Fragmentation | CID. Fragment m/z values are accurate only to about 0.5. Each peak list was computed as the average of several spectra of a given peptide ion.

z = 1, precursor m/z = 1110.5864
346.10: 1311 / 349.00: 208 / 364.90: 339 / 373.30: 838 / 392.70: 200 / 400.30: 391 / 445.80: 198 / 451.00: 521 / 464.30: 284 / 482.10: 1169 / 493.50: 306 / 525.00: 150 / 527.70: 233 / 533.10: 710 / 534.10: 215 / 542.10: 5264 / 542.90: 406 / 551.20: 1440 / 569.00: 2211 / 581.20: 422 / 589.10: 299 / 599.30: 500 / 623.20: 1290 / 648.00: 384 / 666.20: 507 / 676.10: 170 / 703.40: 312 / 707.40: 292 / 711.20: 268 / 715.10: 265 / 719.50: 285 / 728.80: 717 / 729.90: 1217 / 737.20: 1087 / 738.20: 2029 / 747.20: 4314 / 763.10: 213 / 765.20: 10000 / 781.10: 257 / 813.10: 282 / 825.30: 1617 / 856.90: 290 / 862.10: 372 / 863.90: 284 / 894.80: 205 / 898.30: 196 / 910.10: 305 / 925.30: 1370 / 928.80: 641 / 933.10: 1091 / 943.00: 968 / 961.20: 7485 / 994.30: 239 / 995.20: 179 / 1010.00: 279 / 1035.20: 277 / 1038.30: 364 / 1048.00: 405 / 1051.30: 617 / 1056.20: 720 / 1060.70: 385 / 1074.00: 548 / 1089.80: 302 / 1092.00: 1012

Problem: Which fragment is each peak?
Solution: {"765.20": "b8", "961.20": "b10", "542.10": "y5", "747.20": "b8-H2O", "569.00": "b6", "738.20": "y7", "825.30": "y8", "551.20": "b6-H2O", "346.10": "y3", "737.20": "a8", "542.90": "y5 isotope"}

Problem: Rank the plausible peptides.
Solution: SPTSPVPVPVM
Estimated confidence: very strong

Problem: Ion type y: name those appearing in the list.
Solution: y3, y5, y7 and y8.

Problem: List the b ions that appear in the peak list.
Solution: b6, b8 and b10.

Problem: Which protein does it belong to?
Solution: Protein kinase C gamma type (Prkcg, P63319), residues 687 to 697.

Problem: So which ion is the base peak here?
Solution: m/z 765.20 corresponds to b8, i.e. the first 8 residues (SPTSPVPV), charge 1+.